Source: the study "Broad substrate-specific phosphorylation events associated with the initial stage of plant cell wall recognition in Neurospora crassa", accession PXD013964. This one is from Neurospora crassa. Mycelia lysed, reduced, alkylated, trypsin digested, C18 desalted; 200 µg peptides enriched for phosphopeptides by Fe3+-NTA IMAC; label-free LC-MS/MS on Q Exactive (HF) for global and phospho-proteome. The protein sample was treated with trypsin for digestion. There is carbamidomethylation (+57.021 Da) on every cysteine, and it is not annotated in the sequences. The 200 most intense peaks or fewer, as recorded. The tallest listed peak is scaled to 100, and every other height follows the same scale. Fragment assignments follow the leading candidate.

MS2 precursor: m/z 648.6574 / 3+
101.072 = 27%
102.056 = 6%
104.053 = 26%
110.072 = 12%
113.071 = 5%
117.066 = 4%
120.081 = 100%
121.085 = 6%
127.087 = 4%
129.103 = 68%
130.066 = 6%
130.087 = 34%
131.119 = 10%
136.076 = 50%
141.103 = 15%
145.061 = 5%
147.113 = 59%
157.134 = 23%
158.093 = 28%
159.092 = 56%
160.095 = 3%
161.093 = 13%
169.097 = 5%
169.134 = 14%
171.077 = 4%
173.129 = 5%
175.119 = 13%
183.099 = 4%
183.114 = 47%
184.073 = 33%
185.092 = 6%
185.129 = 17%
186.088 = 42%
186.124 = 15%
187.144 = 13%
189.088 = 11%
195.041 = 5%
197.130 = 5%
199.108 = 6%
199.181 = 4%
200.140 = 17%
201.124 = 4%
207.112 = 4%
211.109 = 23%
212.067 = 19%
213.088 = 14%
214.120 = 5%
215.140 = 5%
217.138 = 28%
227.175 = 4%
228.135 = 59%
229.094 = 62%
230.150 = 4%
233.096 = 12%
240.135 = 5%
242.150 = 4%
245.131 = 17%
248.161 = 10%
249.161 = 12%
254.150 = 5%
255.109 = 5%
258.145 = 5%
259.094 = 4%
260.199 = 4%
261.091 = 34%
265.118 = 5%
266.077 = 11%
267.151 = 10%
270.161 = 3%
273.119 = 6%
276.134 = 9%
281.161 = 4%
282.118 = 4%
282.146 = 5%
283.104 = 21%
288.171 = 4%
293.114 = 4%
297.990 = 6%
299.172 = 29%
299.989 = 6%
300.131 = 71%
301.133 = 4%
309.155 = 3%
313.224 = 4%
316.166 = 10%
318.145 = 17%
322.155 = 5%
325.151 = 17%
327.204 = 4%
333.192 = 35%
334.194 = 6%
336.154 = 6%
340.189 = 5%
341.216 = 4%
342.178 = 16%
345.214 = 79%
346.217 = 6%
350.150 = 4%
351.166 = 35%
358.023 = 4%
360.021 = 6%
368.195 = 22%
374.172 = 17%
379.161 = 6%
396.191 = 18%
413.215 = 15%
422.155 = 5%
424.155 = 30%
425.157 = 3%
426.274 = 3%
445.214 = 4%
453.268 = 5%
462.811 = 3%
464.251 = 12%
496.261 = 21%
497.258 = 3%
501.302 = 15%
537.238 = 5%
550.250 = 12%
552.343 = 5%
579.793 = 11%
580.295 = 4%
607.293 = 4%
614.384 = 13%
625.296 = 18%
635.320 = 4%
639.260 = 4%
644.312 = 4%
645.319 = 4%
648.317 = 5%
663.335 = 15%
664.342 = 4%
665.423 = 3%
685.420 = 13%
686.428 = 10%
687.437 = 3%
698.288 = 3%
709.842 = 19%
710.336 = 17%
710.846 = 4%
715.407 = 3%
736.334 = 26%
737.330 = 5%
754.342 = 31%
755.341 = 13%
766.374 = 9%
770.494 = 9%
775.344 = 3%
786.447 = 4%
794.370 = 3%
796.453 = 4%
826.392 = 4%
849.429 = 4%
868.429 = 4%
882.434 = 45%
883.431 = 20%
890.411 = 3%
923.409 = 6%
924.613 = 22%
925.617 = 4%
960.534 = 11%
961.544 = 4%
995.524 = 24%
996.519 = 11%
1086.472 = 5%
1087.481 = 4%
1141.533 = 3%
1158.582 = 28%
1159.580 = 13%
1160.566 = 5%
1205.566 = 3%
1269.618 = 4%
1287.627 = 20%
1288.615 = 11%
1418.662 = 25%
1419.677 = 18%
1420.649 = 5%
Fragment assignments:
102.056: immonium E
104.053: immonium M
129.103: y1-H2O+
130.087: y1-NH3+
136.076: immonium Y
147.113: y1+
159.092: immonium W
160.095: immonium W 13C
200.140: a2+
211.109: b2-NH3+
228.135: b2+
299.172: NAI internal
300.131: NNA internal
301.133: NNA internal 13C
316.166: y2-NH3+
325.151: b3-NH3+
333.192: y2+
334.194: y2+ 13C
342.178: b3+
374.172: IME internal
396.191: b4-NH3+
413.215: b4+
422.155: EEY internal
424.155: MEY internal
425.157: MEY internal 13C
445.214: AIME internal
496.261: y3+
537.238: IMEY internal
550.250: KEEY internal
579.793: y8++
580.295: y8++ 13C
607.293: y4-H2O+
625.296: y4+
635.320: y9-H2O++
644.312: y9++
709.842: y10++
736.334: y5-H2O+
754.342: y5+
755.341: y5+ 13C
766.374: y11++
882.434: y6+
883.431: y6+ 13C
890.411: b14-H2O++
995.524: y7+
996.519: y7+ 13C
1158.582: y8+
1159.580: y8+ 13C
1269.618: y9-H2O+
1287.627: y9+
1418.662: y10+
1419.677: y10+ 13C
Putative peptide: INNAIMEYIKEEYWK (secure, 99%)
Modified residues: none | Formula: C90H134N20O26S | Monoisotopic mass: 1942.9499 Da | Precursor mass error: +0.2 ppm | Intensity explained: 44% | Bond coverage: 13 of 14 | Protein: threonine--tRNA ligase (NCU02380, V5IKE8) | Position in protein: 351-365 | Observed mass: 1942.950 Da